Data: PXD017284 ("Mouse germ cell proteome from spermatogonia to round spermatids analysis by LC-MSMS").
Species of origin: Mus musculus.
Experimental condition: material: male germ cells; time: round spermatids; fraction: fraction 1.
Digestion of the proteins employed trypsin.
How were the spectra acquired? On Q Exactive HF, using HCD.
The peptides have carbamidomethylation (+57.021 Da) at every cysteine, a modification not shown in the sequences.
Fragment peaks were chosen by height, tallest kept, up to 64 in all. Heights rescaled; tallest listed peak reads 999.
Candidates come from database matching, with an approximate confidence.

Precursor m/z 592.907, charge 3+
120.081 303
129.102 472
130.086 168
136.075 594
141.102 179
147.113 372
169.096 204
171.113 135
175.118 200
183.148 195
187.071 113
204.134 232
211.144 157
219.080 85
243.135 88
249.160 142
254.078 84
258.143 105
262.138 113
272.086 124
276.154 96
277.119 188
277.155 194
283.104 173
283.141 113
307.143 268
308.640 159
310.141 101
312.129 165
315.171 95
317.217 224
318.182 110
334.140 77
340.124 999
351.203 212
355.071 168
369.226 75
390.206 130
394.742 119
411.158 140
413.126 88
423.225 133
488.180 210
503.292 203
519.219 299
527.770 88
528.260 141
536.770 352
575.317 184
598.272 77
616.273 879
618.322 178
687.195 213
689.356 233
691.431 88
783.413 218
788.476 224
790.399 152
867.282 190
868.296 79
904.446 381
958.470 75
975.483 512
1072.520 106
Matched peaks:
y1+: 147.113
y2+: 307.143
y4+: 519.219
y5+: 616.273
y5++: 308.640
b5+: 687.195
y1-H2O+: 129.102
y1-NH3+: 130.086
b7-H2O+: 867.282
int. PPD: 310.141
int. LPPD: 423.225
immonium Y: 136.075
Proposed peptide: NCHCDPTYLPPDCK [probable]
Modified residues: only the fixed ones
Intensity explained: 29%
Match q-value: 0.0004
From protein: Disintegrin and metalloproteinase domain-containing protein 2 (Adam2, Q60718)
Species: Mus musculus
Observed mass: 1775.699 Da
Order not fixed by the main ion series: N1-D5, P6-L9, P11-D12